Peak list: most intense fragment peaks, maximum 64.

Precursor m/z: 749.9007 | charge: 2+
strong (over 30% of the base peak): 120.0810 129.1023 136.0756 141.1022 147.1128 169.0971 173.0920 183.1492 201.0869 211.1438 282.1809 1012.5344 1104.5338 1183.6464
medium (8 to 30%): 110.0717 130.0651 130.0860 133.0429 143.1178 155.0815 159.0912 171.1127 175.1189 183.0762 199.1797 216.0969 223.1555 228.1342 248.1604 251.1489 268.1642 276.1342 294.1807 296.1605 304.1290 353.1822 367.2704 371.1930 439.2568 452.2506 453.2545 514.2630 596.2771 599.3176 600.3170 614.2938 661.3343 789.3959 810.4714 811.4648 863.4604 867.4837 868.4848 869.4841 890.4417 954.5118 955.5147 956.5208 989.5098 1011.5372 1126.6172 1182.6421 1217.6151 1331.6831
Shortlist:
#1 APLLDVTQFGYFK: medium, 75%
#2 APLIDVTQFGYFK: very low, 20%
Mass alone cannot separate the I and L versions.
Fragment ions (top candidate): 147.11 [y1] | 294.18 [y2] | 514.26 [y4] | 661.33 [y5] | 789.40 [y6] | 890.44 [y7] | 989.51 [y8] | 1104.53 [y9] | 1217.62 [y10] | 169.10 [b2] | 282.18 [b3] | 129.10 [y1-H2O] | 130.09 [y1-NH3] | 141.10 [a2] | 439.26 [int PLLD] | 120.08 [immonium F] | 136.08 [immonium Y]

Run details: Species of origin: Glycine max. The sample: material: leaf; setting: growth chamber, vermiculite; time: 28 days after planting. Digest: trypsin. MS/MS acquired on Q Exactive HF.